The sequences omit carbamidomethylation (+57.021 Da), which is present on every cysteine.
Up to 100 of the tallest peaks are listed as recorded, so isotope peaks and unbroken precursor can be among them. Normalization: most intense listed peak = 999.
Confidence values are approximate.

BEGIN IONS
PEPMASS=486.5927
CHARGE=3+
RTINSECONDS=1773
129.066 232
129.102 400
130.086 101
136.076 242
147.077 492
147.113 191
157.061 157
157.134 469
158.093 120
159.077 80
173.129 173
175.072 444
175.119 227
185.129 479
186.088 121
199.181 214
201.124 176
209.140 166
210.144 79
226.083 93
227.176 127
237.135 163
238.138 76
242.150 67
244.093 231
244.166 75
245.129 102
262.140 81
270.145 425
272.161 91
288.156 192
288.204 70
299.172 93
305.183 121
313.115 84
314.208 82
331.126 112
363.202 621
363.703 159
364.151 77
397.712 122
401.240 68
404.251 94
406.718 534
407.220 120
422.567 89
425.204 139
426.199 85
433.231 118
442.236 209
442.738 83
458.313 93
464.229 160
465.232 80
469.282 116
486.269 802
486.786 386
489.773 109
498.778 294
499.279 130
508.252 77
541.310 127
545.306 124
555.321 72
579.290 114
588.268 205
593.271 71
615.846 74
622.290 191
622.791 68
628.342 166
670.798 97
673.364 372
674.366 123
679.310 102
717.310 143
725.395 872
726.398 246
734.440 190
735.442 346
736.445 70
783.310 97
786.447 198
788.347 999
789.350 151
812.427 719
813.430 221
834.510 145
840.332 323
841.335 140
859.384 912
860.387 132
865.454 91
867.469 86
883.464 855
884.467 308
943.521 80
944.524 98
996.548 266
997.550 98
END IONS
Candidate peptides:
#1 SSSSLLASPSHVSAK (0.99)
PTMs: none
Molecular formula: C61H104N18O23
Cleavages seen: 11 of 14
Neutral mass: 1456.756 Da
Residues whose order the peaks leave open: S13-A14
Peaks accounted for:
725.40,y7
883.46,y9
812.43,y8
363.20,y7 2+
406.72,y8 2+
147.08,a2
175.07,b2
129.10,y1-H2O
884.47,y9 M+1
498.78,y10 2+
996.55,y10
726.40,y7 M+1
244.09,b3-H2O
813.43,y8 M+1
199.18,internal LL-CO
442.24,y9 2+
288.16,y3-NH3
147.11,y1
201.12,y2-NH3
628.34,y6
209.14,internal HV-CO
237.14,internal HV
363.70,y7 2+ M+1
157.06,b2-H2O
499.28,y10 2+ M+1
227.18,internal LL
541.31,y5
397.71,y8-H2O 2+
305.18,y3
407.22,y8 2+ M+1
433.23,y9-H2O 2+
579.29,internal PSHVSA
331.13,b4-H2O
489.77,y10-H2O 2+
130.09,y1-NH3
997.55,y10 M+1
404.25,y4
272.16,internal LAS
865.45,y9-H2O
442.74,y9 2+ M+1
314.21,internal SLL
159.08,internal AS
508.25,internal PSHVS
555.32,y11 2+
401.24,internal SSLL
Probably mixed in: IAAEYYDK (2+, m/z 486.74): b2 185.13, y2 262.14, y3 425.20, y4 588.27, y5 717.31, y6 788.35, y7 859.38

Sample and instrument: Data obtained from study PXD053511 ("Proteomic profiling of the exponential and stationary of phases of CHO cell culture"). The sample comes from Cricetulus griseus. Conditions of this sample: strain: CHO-K1GS (non-antibody producing); material: cell pellet; medium: CD FortiCHO with 4 mM L-glutamine; treatment: cycloheximide before harvest; dose: 100 µg/ml for 5 min; time: 96 h (exponential phase). For digestion, trypsin was used. The instrument was Orbitrap Eclipse, and the fragmentation method was HCD.